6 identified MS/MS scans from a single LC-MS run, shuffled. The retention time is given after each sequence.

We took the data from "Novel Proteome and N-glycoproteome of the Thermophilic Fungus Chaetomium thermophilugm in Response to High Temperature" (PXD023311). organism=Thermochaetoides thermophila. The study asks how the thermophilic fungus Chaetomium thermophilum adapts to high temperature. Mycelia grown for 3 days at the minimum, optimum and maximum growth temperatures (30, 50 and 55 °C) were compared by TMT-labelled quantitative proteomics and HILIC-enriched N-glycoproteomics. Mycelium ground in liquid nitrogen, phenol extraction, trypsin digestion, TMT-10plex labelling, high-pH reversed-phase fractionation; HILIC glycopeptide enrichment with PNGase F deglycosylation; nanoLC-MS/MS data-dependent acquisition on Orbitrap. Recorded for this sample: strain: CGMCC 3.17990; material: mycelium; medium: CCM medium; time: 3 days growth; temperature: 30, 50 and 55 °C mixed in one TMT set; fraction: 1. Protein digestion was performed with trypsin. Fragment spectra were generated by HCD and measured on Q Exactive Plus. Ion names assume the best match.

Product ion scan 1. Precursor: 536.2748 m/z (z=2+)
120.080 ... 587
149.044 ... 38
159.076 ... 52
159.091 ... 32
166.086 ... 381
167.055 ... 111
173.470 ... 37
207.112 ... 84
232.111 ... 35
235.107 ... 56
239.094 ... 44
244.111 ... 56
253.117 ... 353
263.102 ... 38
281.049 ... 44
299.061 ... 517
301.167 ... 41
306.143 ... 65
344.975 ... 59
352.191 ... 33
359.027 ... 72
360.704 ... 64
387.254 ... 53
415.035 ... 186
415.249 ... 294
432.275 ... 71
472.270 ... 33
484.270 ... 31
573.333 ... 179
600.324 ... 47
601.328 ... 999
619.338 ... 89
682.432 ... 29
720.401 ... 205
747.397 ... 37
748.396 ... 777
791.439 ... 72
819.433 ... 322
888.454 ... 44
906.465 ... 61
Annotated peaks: {"y(1) +F": 166.09, "y(2) +S": 253.12, "b(3) +[TMT6plex]-GGA": 415.25, "b(4) +W": 601.33, "b(5) +F": 748.40, "b(6) +A": 819.43, "b(7) +S": 906.47, "y(2)-H2O": 235.11, "y(3)-H2O": 306.14, "b(7)-H2O": 888.45, "a(3)": 387.25, "a(4)": 573.33, "a(5)": 720.40, "a(6)": 791.44, "internal AS": 159.08, "F immonium": 120.08, "W immonium": 159.09}
Call: [TMT6plex]-GGAWFASF (very high, 99%)
RT (min): 34.9

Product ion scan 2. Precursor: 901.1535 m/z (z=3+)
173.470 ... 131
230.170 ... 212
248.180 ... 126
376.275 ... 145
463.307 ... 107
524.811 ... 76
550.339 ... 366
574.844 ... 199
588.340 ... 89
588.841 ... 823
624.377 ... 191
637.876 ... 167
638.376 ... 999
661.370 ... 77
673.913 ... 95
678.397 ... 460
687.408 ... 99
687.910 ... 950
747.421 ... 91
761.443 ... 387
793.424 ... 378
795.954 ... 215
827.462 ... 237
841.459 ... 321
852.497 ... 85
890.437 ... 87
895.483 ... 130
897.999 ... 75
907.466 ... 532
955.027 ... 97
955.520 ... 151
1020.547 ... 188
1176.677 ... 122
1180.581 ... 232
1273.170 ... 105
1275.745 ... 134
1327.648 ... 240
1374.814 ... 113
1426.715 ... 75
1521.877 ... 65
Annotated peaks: {"y(1) +K[TMT6plex]": 376.28, "y(2) +S": 463.31, "y(3) +S": 550.34, "y(4) +Q": 678.40, "y(5) +N[Deamidated]": 793.42, "y(6) +N": 907.47, "y(7) +I": 1020.55, "y(8) +C[Carbamidomethyl]": 1180.58, "y(9) +F": 1327.65, "y(10) +V": 1426.72, "b(6) 2+": 524.81, "b(7) +Q": 1176.68, "b(7) 2+": 588.84, "b(8) +V": 1275.75, "b(8) 2+": 638.38, "b(9) +V": 1374.81, "b(9) 2+": 687.91, "b(10) +F": 1521.88, "b(10) 2+": 761.44, "b(11) 2+ +C[Carbamidomethyl]": 841.46, "b(12) 2+ +I": 898.00, "b(13) 2+ +N": 955.03, "y(4)-NH3": 661.37, "y(6)-NH3": 890.44, "p-NH3 3+": 895.48, "tag ion": 230.17}
Call: [TMT6plex]-K[TMT6plex]GPYGSQVVFC[Carbamidomethyl]INN[Deamidated]QSSK[TMT6plex] (high, 95%)
RT (min): 21.8

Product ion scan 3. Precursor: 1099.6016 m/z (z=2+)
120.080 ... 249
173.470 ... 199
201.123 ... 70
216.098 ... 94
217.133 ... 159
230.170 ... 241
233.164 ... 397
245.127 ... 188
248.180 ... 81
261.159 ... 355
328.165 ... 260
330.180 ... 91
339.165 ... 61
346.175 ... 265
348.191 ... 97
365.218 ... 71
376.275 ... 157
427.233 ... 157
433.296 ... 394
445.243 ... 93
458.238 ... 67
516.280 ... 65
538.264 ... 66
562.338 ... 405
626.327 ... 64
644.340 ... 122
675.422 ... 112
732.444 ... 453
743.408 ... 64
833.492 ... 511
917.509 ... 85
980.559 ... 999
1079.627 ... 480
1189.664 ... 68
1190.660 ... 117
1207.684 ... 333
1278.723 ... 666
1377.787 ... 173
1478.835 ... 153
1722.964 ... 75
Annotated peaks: {"y(1) +K[TMT6plex]": 376.28, "y(2) +G": 433.30, "y(3) +E": 562.34, "y(4) +I": 675.42, "y(5) +G": 732.44, "y(6) +T": 833.49, "y(7) +F": 980.56, "y(8) +V": 1079.63, "y(9) +Q": 1207.68, "y(10) +A": 1278.72, "y(11) +V": 1377.79, "y(12) +T": 1478.84, "y(14) +PF": 1722.96, "b(2) +FL": 261.16, "b(3) +S": 348.19, "y(9)-H2O": 1189.66, "y(9)-NH3": 1190.66, "b(3)-H2O": 330.18, "b(4)-H2O": 458.24, "a(2)": 233.16, "internal LS": 201.12, "internal SQ": 216.10, "internal PF-CO": 217.13, "internal PF": 245.13, "internal PFT-H2O": 328.17, "internal PFT": 346.18, "internal PFTV": 445.24, "internal PFTVA": 516.28, "internal PFTVAQ": 644.34, "F immonium": 120.08, "tag ion": 230.17}
Call: FLSQPFTVAQVFTGIEGK[TMT6plex] (very high, 99%)
RT (min): 34.2

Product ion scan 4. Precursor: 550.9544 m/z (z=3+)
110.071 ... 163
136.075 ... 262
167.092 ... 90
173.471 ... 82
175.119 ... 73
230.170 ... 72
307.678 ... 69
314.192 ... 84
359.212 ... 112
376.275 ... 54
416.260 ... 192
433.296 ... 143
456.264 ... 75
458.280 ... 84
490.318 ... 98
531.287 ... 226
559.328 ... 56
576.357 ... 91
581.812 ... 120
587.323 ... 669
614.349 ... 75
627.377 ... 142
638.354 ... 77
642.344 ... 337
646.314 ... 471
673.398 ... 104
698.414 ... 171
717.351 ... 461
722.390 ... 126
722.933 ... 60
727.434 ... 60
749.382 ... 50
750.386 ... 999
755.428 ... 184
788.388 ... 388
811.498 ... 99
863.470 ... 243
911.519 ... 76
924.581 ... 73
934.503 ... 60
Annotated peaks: {"y(1) +R": 175.12, "y(3) +LQ": 416.26, "y(4) +D": 531.29, "y(5) +N[Deamidated]": 646.31, "y(6) +A": 717.35, "y(7) +A": 788.39, "b(2) +[TMT6plex]-DL": 458.28, "b(3) +E": 587.32, "b(4) +Y": 750.39, "b(5) +L": 863.47, "b(6) +A": 934.50, "a(3)": 559.33, "a(4)": 722.39, "Y immonium": 136.08, "tag ion": 230.17}
Call: [TMT6plex]-DLEYLAAN[Deamidated]DLQR (very high, 99%)
RT (min): 24.1

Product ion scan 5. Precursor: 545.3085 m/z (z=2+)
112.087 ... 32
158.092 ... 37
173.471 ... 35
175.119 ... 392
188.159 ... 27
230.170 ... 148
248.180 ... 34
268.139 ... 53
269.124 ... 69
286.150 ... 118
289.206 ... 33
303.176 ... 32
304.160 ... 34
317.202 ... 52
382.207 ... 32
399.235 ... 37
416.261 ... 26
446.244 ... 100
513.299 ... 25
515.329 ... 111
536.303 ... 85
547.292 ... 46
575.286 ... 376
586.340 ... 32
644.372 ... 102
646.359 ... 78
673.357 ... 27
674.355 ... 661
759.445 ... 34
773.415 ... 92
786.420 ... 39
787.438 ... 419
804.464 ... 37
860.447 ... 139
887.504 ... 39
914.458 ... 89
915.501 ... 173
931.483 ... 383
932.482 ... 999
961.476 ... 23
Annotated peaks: {"y(1) +R": 175.12, "y(2) +Q": 303.18, "y(3) +I": 416.26, "y(4) +V": 515.33, "y(5) +E": 644.37, "y(6) +E": 773.42, "b(1) +[TMT6plex]-S": 317.20, "b(2) +E": 446.24, "b(3) +E": 575.29, "b(4) +V": 674.36, "b(5) +I": 787.44, "b(6) +Q": 915.50, "y(1)-NH3": 158.09, "y(2)-NH3": 286.15, "y(3)-NH3": 399.24, "a(1)": 289.21, "a(3)": 547.29, "a(4)": 646.36, "a(5)": 759.45, "a(6)": 887.50, "p-H2O 2+": 536.30, "R-NH3 immonium": 112.09, "tag ion": 230.17}
Call: [TMT6plex]-SEEVIQR (very high, 99%)
RT (min): 9.9

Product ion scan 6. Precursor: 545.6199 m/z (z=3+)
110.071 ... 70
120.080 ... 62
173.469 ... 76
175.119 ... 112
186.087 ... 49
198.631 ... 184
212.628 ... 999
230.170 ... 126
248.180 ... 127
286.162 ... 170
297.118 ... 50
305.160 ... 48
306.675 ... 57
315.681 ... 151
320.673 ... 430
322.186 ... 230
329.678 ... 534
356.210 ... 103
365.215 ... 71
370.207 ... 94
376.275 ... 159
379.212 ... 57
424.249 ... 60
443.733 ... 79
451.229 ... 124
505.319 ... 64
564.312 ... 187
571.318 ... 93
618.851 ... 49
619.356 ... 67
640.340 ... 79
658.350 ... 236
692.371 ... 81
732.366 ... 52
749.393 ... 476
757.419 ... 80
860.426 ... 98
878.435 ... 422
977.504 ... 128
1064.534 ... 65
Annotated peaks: {"y(1) +R": 175.12, "y(2) +F": 322.19, "y(3) +E": 451.23, "y(4) +L": 564.31, "y(5) +Q": 692.37, "y(6) +G": 749.39, "y(7) +E": 878.44, "y(8) +V": 977.50, "y(9) +S": 1064.53, "b(1) +[TMT6plex]-H[Carbamidomethyl]": 424.25, "b(1) 2+": 212.63, "b(2) +F": 571.32, "b(2) 2+": 286.16, "b(3) +S": 658.35, "b(3) 2+": 329.68, "b(4) +V": 757.42, "b(4) 2+": 379.21, "b(5) 2+ +E": 443.73, "y(2)-NH3": 305.16, "y(6)-NH3": 732.37, "y(7)-H2O": 860.43, "b(3)-H2O": 640.34, "b(3)-H2O 2+": 320.67, "b(4)-H2O 2+": 370.21, "internal GQ": 186.09, "H immonium": 110.07, "F immonium": 120.08, "tag ion": 230.17}
Call: [TMT6plex]-H[Carbamidomethyl]FSVEGQLEFR (high, 90%)
RT (min): 21.1